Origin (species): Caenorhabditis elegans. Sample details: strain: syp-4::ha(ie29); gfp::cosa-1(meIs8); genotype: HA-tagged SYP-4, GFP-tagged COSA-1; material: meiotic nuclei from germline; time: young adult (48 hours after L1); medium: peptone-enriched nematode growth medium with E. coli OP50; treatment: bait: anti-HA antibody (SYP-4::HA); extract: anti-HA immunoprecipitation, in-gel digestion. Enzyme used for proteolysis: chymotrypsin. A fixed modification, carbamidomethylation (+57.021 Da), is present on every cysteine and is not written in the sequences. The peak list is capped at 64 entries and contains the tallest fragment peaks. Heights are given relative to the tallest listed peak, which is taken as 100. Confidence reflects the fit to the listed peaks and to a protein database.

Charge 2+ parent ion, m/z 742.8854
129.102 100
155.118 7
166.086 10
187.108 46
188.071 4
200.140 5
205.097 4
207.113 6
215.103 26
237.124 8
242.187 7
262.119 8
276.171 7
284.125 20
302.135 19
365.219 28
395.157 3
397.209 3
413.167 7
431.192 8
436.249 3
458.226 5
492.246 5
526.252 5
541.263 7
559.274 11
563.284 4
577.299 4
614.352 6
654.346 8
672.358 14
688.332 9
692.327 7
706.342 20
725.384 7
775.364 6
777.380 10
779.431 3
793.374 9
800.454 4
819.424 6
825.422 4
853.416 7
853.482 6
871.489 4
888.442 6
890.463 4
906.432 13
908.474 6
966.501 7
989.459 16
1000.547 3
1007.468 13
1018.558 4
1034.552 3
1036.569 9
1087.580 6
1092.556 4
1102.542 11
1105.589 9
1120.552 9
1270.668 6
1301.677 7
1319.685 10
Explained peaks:
- 166.09: y1+
- 237.12: y2+
- 365.22: y3+
- 779.43: y7+
- 908.47: y8+
- 1036.57: y9+
- 1270.67: y11+
- 215.10: b2+
- 302.14: b3+
- 577.30: b5+
- 706.34: b6+
- 777.38: b7+
- 1007.47: b9+
- 1120.55: b10+
- 1319.69: b12+
- 890.46: y8-H2O+
- 1018.56: y9-H2O+
- 284.13: b3-H2O+
- 431.19: b4-H2O+
- 688.33: b6-H2O+
- 989.46: b9-H2O+
- 1102.54: b10-H2O+
- 1301.68: b12-H2O+
- 187.11: a2+
- 1092.56: a10+
- 200.14: int. KA
- 242.19: int. IK
- 276.17: int. FK
- 458.23: int. KEAE
- 492.25: int. SFKE
Peptide: DVSFKEAETIKAF
ID confidence: firm
Mods: none
Molecular formula: C68H105N15O22
Share of listed intensity explained: 52%
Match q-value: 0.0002
Organism: Caenorhabditis elegans